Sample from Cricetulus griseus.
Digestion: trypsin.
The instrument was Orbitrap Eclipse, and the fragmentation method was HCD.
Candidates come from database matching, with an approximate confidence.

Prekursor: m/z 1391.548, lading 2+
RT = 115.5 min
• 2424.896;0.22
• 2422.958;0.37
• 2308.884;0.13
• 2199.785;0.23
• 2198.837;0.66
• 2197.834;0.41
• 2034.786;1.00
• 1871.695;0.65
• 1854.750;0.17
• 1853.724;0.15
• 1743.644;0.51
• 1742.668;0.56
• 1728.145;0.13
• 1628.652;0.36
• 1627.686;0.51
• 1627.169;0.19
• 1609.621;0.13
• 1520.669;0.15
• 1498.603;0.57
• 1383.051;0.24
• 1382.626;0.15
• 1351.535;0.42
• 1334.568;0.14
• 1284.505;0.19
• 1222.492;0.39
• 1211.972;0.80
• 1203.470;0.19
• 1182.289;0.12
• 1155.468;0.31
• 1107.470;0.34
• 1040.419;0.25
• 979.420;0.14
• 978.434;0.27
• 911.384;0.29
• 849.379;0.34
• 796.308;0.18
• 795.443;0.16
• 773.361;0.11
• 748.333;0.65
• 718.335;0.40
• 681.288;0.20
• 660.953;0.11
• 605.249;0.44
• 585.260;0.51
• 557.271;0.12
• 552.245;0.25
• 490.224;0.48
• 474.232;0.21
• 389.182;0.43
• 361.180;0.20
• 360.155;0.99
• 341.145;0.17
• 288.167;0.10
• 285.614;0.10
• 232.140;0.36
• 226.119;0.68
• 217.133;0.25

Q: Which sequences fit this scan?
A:
* PFDPQYYEDEFEDEEMLDEEGR: high, 99%

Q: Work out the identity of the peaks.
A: 232.140 -> y2, 361.180 -> y3, 490.224 -> y4, 605.249 -> y5, 718.335 -> y6, 849.379 -> y7, 978.434 -> y8, 1107.470 -> y9, 1222.492 -> y10, 1351.535 -> y11, 1498.603 -> y12, 1742.668 -> y14, 1871.695 -> y15, 2034.786 -> y16, 2197.834 -> y17, 2422.958 -> y19, 1211.972 -> y19²⁺, 360.155 -> b3, 585.260 -> b5, 748.333 -> b6, 911.384 -> b7, 1040.419 -> b8, 1155.468 -> b9, 1284.505 -> b10, 1609.621 -> y13-H2O, 1853.724 -> y15-H2O, 2308.884 -> y18-NH3, 1203.470 -> y19-NH3²⁺, 217.133 -> a2, 557.271 -> a5, 1383.051 -> precursor-NH3²⁺, 226.119 -> int(PQ), 341.145 -> int(DPQ), 389.182 -> int(PQY), 552.245 -> int(PQYY), 681.288 -> int(PQYYE), 2198.837 -> y17 13C

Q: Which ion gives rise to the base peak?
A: The identity of the m/z 2034.786 peak is y16: the last 16 residues (YEDEFEDEEMLDEEGR), charge 1+.

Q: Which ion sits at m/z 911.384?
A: Peak m/z 911.384 -> b7: the first 7 residues (PFDPQYY), charge 1+.